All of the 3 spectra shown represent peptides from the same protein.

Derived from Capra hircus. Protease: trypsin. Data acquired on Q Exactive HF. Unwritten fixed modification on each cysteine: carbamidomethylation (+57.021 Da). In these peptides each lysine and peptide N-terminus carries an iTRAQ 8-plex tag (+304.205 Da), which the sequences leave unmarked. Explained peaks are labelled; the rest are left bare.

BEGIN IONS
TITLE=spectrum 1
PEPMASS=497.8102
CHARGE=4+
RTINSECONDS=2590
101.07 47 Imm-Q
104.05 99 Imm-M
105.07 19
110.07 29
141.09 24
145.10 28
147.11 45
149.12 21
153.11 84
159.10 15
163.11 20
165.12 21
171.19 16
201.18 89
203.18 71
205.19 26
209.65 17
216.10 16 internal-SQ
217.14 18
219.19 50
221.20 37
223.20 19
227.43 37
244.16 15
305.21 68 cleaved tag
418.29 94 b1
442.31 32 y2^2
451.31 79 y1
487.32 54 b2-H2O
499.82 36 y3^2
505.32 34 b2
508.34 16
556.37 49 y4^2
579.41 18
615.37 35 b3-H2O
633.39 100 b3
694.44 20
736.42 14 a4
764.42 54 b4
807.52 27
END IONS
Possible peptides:
* LSQMILDKK (99%)

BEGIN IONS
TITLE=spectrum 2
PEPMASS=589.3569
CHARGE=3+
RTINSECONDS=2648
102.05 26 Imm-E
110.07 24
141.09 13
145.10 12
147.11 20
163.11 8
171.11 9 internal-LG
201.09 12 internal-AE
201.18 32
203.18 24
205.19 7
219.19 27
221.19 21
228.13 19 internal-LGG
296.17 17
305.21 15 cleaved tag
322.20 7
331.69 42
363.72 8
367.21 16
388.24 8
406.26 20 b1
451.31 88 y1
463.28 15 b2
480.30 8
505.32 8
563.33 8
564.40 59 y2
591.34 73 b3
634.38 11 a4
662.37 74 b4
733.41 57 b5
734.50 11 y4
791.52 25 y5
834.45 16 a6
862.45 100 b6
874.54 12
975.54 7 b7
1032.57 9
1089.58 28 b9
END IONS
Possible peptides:
* TGQAAELGGLLK (99%)

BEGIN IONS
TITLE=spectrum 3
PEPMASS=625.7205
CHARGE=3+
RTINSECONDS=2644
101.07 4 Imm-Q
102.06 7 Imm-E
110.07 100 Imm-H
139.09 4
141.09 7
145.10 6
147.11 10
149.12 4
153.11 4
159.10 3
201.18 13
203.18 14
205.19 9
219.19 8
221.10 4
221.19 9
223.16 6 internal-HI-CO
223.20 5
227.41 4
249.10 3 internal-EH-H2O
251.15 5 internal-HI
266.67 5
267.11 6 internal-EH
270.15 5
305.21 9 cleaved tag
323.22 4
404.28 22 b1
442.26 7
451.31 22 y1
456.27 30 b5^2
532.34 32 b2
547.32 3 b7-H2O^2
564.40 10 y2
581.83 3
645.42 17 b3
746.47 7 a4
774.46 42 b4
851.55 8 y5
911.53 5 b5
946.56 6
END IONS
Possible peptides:
* VQIEHISSLIK (99%)

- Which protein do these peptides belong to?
  26S proteasome non-ATPase regulatory subunit 11 (PSMD11, A0A452DW82).

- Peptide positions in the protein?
  TGQAAELGGLLK (60-71), VQIEHISSLIK (345-355), LSQMILDKK (365-373).

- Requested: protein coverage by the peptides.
  32 of the 422 residues, or 8%.